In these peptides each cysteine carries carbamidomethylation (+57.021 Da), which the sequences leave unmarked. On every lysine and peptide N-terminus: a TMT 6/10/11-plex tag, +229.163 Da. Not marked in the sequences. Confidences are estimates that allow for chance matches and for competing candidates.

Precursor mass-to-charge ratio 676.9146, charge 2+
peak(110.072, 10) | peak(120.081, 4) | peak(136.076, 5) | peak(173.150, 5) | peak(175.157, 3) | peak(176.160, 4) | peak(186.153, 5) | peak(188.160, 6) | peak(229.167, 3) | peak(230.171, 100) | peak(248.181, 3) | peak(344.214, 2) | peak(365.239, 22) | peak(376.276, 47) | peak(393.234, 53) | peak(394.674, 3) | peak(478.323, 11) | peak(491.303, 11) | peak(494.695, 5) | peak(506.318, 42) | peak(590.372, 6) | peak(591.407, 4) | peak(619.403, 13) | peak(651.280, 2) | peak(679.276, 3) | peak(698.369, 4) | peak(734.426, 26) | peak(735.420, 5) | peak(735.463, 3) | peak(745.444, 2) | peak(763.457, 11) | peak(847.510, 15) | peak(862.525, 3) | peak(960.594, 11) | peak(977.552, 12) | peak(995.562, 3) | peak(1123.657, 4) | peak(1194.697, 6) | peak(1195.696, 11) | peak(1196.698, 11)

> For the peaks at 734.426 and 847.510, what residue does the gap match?
For a gap of 113.084, the match is leucine or isoleucine (L/I), with residue mass 113.084.

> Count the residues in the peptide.
The peptide has 8 residues.

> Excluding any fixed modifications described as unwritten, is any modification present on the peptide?
Yes, namely deamidation on N7.

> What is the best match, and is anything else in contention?
YLLGSVN[+0.9840]K
Conf.: 0.99

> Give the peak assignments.
intact tag = 230.171, b1 = 393.234, y1 = 376.276, b2 = 506.318, y5 = 734.426, a1 = 365.239, y6 = 847.510, b3 = 619.403, b7 = 977.552, y2 = 491.303, b5 = 763.457, y7 = 960.594, a2 = 478.323, y3 = 590.372, y5 13C = 735.420, immonium Y = 136.076, a3 = 591.407, a5 = 735.463, b6 = 862.525, b5-H2O = 745.444

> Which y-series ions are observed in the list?
y1, y2, y3, y5, y6 and y7.

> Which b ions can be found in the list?
b1, b2, b3, b5, b6 and b7.

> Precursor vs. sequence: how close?
From the calculated m/z, 676.9131, an error of +2.2 ppm follows.